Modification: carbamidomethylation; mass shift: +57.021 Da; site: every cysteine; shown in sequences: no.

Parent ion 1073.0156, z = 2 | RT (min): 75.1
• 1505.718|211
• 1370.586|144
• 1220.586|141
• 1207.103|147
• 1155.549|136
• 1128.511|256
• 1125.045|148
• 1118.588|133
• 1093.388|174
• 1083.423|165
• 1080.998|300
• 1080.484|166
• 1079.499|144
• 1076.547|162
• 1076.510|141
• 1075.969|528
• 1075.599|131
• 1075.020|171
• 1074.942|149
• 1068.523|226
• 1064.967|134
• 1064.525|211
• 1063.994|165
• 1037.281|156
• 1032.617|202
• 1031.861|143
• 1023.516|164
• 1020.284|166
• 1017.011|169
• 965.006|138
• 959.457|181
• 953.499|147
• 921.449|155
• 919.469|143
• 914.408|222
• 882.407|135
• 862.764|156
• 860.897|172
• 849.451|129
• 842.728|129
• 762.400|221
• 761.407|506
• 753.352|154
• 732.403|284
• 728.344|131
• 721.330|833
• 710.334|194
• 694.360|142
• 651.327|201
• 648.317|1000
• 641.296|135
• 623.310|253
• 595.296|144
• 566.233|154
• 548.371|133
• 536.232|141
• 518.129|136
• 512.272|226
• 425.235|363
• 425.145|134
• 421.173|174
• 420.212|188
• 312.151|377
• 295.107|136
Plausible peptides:
#1 [Delta:H(2)C(2)]-DLGLSESGEDVNAAILDESGK	40%
What each peak is: 312.151 b3, 420.212 y4, 425.235 b4, 512.272 b5, 623.310 b6-H2O, 648.317 y6, 710.334 b7-H2O, 728.344 b7, 761.407 y7, 860.897 y17 2+, 914.408 b9, 1063.994 precursor-H2O 2+, 1128.511 b11

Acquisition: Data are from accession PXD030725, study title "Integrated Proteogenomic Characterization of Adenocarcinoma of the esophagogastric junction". Derived from Homo sapiens. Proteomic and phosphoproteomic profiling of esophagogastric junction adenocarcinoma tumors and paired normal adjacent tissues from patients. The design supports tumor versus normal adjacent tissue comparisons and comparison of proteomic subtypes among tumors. Protein digestion was performed with trypsin. Recorded on autoflex.